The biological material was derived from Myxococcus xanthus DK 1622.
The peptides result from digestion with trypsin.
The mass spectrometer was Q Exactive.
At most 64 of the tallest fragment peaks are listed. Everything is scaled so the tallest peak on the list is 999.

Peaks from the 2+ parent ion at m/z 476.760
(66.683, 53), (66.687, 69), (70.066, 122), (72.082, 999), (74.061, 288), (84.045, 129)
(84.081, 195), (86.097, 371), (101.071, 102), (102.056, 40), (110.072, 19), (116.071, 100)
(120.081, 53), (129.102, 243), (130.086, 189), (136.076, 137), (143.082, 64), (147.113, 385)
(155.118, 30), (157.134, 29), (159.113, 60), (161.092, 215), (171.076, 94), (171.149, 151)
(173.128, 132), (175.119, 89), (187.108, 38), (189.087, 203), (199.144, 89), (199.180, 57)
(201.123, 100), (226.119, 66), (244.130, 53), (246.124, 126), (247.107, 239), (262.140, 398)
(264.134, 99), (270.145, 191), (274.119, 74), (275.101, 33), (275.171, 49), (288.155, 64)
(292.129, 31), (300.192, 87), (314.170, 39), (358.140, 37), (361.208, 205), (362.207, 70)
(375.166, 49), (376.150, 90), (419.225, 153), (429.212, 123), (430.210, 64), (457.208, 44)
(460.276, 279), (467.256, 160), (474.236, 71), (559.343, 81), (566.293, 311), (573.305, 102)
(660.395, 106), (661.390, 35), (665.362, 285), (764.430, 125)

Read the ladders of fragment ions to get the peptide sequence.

The precursor at m/z 476.760 with charge 2+ has a neutral mass of 951.505 Da.

Beginning at water plus a proton (19.018), read the y ions from the C-terminus:
y1 147.113: +128.095 = K
y 275.171: +128.058 = perhaps Q, or A + G (order unknown)
y 362.207: +87.036 = S
y 419.225: +57.018 = G
y 566.293: +147.068 = F
y 665.362: +99.069 = V
y 764.430: +99.068 = V
From the last y ion to the whole peptide (MH+): 188.08 = perhaps S + T (order unknown)

From a start of one proton (1.007), the b ions read from the N-terminal end:
b2 189.087: +188.080 = perhaps G + M, or S + T (order unknown)
b3 288.155: +99.068 = V

Reading, N- to C-terminus: <188.080>VVFGS<128.058>K (unresolved stretches are given as masses).

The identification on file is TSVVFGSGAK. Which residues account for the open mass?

TS weighs 188.080, for the gap of 188.080.
GA weighs 128.059, for the gap of 128.058.
Calculated mass 951.503 Da; observed 951.505 Da.

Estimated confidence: 0.99
Peak annotations:
- immonium V, 72.082
- a1, 74.061
- immonium K-NH3, 84.081
- immonium F, 120.081
- y1-H2O, 129.102
- y1-NH3, 130.086
- y1, 147.113
- int. SV-CO, 159.113
- a2, 161.092
- b2-H2O, 171.076
- int. VV-CO, 171.149
- int. SV, 187.108
- b2, 189.087
- int. VV, 199.144
- y2-NH3, 201.123
- b3-H2O, 270.145
- int. FGS-H2O, 274.119
- y3, 275.171
- b3, 288.155
- int. FGS, 292.129
- y4, 362.207
- y5, 419.225
- y6, 566.293
- b6-H2O, 573.305
- y7, 665.362
- y8, 764.430